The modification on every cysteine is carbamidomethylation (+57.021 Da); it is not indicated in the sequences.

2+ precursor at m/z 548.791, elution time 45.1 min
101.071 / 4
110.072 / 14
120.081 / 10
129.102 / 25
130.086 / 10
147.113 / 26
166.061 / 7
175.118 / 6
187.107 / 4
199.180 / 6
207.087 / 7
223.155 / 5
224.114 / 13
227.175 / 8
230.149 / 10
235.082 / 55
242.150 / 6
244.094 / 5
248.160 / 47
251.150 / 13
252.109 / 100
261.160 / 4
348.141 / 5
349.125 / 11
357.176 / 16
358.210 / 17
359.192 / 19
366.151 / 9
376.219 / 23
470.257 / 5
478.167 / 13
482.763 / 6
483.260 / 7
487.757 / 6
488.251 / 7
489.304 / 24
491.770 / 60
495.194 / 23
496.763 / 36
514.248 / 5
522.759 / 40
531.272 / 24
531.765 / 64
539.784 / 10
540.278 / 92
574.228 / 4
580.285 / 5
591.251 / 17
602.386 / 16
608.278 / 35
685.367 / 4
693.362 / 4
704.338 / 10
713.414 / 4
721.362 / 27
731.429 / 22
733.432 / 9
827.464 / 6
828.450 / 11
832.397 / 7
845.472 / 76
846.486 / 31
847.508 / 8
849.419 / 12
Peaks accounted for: 147.113 is y1 +K | 248.160 is y2 +T | 376.219 is y3 +Q | 489.304 is y4 +I | 602.386 is y5 +I | 731.429 is y6 +E | 845.472 is y7 +N | 491.770 is y8++ +H | 252.109 is b2 +NH | 366.151 is b3 +N | 495.194 is b4 +E | 608.278 is b5 +I | 721.362 is b6 +I | 849.419 is b7 +Q | 129.102 is y1-H2O | 130.086 is y1-NH3 | 230.149 is y2-H2O | 358.210 is y3-H2O | 359.192 is y3-NH3 | 713.414 is y6-H2O | 827.464 is y7-H2O | 828.450 is y7-NH3 | 482.763 is y8-H2O++ | 483.260 is y8-NH3++ | 235.082 is b2-NH3 | 348.141 is b3-H2O | 349.125 is b3-NH3 | 478.167 is b4-NH3 | 591.251 is b5-NH3 | 704.338 is b6-NH3 | 832.397 is b7-NH3 | 224.114 is a2 | 580.285 is a5 | 693.362 is a6 | 539.784 is precursor-H2O++ | 540.278 is precursor-NH3++ | 199.180 is internal II-CO | 227.175 is internal II | 242.150 is internal IQ | 244.094 is internal NE | 357.176 is internal NEI | 470.257 is internal NEII | 101.071 is imm(Q) | 110.072 is imm(H)
Call: NHNEIIQTK (confidence 99%)
PTMs: none | Molecular formula: C46H77N15O16 | Intensity explained: 76% | Bond coverage: 8 of 8 | Stretches of unproven order: none

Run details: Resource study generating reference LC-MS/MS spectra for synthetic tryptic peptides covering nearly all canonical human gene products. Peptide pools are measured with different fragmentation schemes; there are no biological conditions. Sample details: run type: standard. Tandem mass spectra were obtained by HCD. Material: synthetic peptides.